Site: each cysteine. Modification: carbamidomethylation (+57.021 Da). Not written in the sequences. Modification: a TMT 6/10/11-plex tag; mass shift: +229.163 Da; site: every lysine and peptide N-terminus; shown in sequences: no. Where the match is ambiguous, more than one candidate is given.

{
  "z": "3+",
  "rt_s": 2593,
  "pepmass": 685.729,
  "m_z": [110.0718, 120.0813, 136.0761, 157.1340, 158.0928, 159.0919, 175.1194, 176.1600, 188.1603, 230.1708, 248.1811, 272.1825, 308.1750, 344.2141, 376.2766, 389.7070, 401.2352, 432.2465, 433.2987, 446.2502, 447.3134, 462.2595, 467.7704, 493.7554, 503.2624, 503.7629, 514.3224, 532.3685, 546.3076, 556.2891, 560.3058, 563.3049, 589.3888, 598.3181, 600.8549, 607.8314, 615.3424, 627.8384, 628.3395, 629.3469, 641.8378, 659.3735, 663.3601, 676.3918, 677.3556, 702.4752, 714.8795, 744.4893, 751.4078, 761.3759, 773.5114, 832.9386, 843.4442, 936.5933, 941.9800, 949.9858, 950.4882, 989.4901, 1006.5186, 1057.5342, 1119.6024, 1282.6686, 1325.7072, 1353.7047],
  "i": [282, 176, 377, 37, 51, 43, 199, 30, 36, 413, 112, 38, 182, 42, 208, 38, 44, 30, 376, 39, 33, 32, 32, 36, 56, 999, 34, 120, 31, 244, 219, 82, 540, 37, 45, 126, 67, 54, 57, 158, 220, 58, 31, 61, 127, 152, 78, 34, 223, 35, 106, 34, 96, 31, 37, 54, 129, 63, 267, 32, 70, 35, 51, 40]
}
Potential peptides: {"RNDYLDIYAIGVGK": "confident"}
Modifications: only the fixed ones; Formula: C88[13C]8H153N21[15N]2O26; Species: Homo sapiens; Precursor neutral mass: 2054.165 Da; Order not fixed by the main ion series: R1-D3
Peaks accounted for:
immonium Y	136.08
intact tag	230.17
b3++	308.18
y1	376.28
b4++	389.71
y2	433.30
b5++	446.25
b6++	503.76
y3	532.37
b7++	560.31
y4	589.39
b3-NH3	598.32
b3	615.34
b8++	641.84
b9++	677.36
y5	702.48
b4-NH3	761.38
y6	773.51
b6-NH3	989.49
b6	1006.52
b7	1119.60
b8	1282.67
a9	1325.71
b9	1353.70

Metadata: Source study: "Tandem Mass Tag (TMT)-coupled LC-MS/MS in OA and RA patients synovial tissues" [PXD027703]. Species sampled: Homo sapiens. Conditions of this sample: run type: fraction series; material: synovial tissue; mixed groups: rheumatoid arthritis pools and osteoarthritis pools; extract: high pH reversed-phase peptide fraction. Enzymatic digestion was performed using trypsin. Setup: Q Exactive, HCD.